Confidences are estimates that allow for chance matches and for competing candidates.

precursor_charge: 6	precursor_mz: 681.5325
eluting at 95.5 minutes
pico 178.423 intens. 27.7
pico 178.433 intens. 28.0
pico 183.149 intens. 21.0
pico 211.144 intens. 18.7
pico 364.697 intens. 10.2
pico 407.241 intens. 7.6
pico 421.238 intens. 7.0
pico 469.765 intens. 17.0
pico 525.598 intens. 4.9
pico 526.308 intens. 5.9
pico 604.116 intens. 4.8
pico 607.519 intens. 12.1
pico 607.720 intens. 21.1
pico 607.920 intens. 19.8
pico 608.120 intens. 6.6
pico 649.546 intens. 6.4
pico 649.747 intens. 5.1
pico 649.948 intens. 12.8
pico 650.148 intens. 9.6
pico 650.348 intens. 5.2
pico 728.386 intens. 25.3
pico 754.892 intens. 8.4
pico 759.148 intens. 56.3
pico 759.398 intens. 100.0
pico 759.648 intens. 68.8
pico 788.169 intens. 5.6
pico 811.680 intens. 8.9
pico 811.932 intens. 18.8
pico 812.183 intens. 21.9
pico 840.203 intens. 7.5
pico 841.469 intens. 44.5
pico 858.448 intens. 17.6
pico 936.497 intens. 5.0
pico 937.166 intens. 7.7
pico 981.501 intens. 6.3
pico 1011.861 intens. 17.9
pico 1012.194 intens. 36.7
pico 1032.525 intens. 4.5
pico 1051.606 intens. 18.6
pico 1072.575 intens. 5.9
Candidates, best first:
* TWRGVQIPLPEGINFVHEVVTNHAGFLTIGADLHFAK (prob. 60%)
Peak assignments:
364.697: b6 2+
421.238: b7 2+
469.765: b8 2+
526.308: b9 2+
728.386: b6
841.469: b7
858.448: y8
936.497: y26 3+
1011.861: y28 3+
1012.194: y28 3+ iso1
1051.606: b9
1072.575: y10

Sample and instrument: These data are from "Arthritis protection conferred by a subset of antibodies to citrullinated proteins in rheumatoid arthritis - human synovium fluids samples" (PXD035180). This one is from Homo sapiens. Enzyme: trypsin. MS2 spectra: HCD, acquired on Orbitrap Fusion Lumos.